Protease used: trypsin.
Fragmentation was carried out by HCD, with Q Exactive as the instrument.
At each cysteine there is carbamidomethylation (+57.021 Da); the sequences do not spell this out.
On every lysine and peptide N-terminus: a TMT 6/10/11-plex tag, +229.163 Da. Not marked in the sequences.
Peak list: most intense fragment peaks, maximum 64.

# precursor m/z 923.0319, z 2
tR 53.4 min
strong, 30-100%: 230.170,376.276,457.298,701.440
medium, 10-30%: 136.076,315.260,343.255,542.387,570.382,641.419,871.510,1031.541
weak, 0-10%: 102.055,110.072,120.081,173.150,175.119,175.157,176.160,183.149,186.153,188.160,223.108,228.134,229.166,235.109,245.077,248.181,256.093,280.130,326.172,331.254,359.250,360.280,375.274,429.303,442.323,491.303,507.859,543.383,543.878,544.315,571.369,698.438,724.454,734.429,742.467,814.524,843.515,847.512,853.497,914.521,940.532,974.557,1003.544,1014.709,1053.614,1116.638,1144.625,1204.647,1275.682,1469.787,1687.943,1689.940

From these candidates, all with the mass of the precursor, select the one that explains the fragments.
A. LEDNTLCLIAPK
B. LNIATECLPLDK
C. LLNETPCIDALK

Answer: B

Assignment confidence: firm, 99%
Annotated peaks: [(376.276, "y1"), (491.303, "y2"), (701.440, "y4"), (814.524, "y5"), (974.557, "y6"), (1204.647, "y8"), (1275.682, "y9"), (343.255, "b1"), (457.298, "b2"), (570.382, "b3"), (641.419, "b4"), (742.467, "b5"), (871.510, "b6"), (1031.541, "b7"), (1144.625, "b8"), (1469.787, "b11"), (359.250, "y1-NH3"), (724.454, "b5-H2O"), (853.497, "b6-H2O"), (315.260, "a1"), (429.303, "a2"), (542.387, "a3"), (843.515, "a6"), (1003.544, "a7"), (914.521, "precursor-NH3 2+"), (228.134, "int(NI)"), (326.172, "int(PLD)"), (102.055, "immonium E"), (230.170, "cleaved tag")]